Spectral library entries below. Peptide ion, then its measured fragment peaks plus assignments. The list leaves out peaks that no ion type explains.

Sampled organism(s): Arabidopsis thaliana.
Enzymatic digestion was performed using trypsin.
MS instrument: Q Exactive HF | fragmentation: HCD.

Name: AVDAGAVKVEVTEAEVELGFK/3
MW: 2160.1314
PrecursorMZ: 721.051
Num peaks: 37
102.055 7 imm(E)
129.102 21 y1-H2O
143.118 100 a2
147.113 8 y1
171.113 49 b2
201.087 6 internal EA
203.103 6 internal TE-CO
229.119 5 internal VE
231.097 10 internal TE
244.092 6 internal DAG
286.139 45 b3
294.181 8 y2
315.130 22 internal DAGA
329.181 5 a4
351.202 22 y3
357.175 7 b4
414.198 14 b5
456.283 7 internal VKVE
464.286 20 y4
485.235 12 b6
584.304 8 b7
593.329 19 y5
692.397 27 y6
789.427 10 y14^2
811.466 5 b9
821.440 26 y7
892.477 40 y8
902.987 15 y17^2
938.508 13 y18^2
940.506 15 b10
996.020 46 y19^2
1021.520 20 y9
1039.578 9 b11
1122.570 26 y10
1221.637 9 y11
1350.674 14 y12
1449.751 11 y13
Probability correct: 0.99

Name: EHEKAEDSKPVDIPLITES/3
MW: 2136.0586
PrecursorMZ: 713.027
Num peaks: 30
102.055 20 a1
106.050 16 y1
110.072 13 imm(H)
183.149 14 internal IP-CO
197.128 24 internal PV
203.103 34 internal TE-CO
211.144 33 internal IP
217.082 82 y2-H2O
231.098 100 internal TE
235.092 21 y2
249.097 13 b2-H2O
267.109 27 b2
312.156 22 internal PVD
318.130 38 y3-H2O
324.228 21 internal IPL
326.172 13 internal DIP
336.140 46 y3
396.152 16 b3
659.363 11 y6
674.321 11 b12-H2O^2
730.854 25 b13-H2O^2
739.861 48 b13^2
779.380 11 b14-H2O^2
788.387 19 b14^2
835.923 33 b15-H2O^2
839.362 13 b7
844.929 81 b15^2
892.467 13 b16-H2O^2
901.473 37 b16^2
942.986 19 b17-H2O^2
Probability correct: 0.99

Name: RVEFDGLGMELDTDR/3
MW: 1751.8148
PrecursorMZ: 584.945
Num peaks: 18
102.055 10 imm(E)
104.053 38 imm(M)
120.081 45 b2-NH3^2
161.074 18 internal GM-CO
175.119 47 y1
189.069 18 internal GM
261.091 12 internal ME
391.193 46 y3
506.220 71 y4
619.306 82 y5
647.311 15 b5
704.336 93 b6
730.329 9 y6-H2O
748.347 63 y6
789.422 13 a7
817.423 37 b7
874.444 100 b8
936.403 41 y8
Probability correct: 0.99